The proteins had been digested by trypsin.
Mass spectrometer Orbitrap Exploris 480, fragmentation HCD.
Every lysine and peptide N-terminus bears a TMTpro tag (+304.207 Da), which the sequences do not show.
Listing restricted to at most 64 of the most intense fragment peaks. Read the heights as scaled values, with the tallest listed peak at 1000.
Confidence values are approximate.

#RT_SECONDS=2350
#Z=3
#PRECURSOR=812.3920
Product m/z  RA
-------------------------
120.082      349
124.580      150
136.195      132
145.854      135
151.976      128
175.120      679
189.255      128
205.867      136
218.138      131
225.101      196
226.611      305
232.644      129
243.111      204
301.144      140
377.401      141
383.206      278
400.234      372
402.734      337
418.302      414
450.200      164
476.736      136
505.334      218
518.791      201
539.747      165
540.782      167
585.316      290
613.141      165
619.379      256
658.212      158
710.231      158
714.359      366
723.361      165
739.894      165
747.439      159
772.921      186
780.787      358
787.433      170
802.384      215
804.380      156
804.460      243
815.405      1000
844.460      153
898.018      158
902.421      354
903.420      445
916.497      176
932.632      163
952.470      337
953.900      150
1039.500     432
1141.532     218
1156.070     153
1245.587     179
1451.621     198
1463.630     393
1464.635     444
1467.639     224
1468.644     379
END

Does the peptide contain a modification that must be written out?
Modifications to report: none.

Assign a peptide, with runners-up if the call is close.
LSGGQGGESDGFSHTEGQPQR
P(correct): 0.90

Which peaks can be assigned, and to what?
- 815.41: y(7)
- 175.12: y(1)
- 1039.50: y(9)
- 418.30: b(1)
- 400.23: y(3)
- 714.36: y(6)
- 120.08: Imm-F
- 952.47: y(8)
- 585.32: y(5)
- 383.21: y(3)-NH3
- 619.38: b(4)
- 804.46: b(6)
- 505.33: b(2)
- 802.38: b(14)-NH3++
- 243.11: int. GGQ
- 225.10: int. SH
- 787.43: b(6)-NH3
- 747.44: b(5)
- 844.46: b(7)-NH3
- 476.74: y(8)++

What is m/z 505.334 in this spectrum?
At m/z 505.334: b(2), corresponding to the first 2 residues (LS), charge 1+.